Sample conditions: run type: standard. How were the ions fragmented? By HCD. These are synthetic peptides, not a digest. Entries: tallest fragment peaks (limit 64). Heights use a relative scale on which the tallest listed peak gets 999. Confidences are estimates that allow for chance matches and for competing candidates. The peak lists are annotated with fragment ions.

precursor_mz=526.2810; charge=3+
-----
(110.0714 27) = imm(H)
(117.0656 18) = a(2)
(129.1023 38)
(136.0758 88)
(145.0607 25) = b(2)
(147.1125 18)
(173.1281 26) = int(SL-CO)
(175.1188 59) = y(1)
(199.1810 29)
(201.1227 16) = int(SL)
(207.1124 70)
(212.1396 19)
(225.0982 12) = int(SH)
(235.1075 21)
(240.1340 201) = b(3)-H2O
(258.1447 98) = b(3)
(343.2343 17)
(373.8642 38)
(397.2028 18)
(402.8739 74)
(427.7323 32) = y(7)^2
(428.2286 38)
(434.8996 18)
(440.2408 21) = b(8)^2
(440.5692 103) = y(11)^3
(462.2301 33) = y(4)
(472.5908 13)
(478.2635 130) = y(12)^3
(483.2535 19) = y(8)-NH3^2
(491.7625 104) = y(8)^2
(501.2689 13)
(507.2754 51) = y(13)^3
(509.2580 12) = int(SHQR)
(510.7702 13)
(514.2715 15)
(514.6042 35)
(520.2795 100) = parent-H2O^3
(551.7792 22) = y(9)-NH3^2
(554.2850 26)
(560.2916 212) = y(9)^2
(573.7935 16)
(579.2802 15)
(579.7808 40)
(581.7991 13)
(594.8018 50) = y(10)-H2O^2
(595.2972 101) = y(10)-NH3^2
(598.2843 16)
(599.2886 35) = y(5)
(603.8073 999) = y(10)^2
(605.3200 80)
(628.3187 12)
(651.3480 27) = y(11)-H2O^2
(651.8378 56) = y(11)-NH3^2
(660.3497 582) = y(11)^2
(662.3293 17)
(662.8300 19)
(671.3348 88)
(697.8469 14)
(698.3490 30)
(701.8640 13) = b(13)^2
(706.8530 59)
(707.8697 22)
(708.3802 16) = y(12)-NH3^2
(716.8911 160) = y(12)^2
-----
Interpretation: GSLISHQRVHTGER
Probability correct: 99%
Modified residues: none
Precursor error: -1.1 ppm
Matched intensity: 76%
Cleavages seen: 11 of 13
Observed mass: 1575.821 Da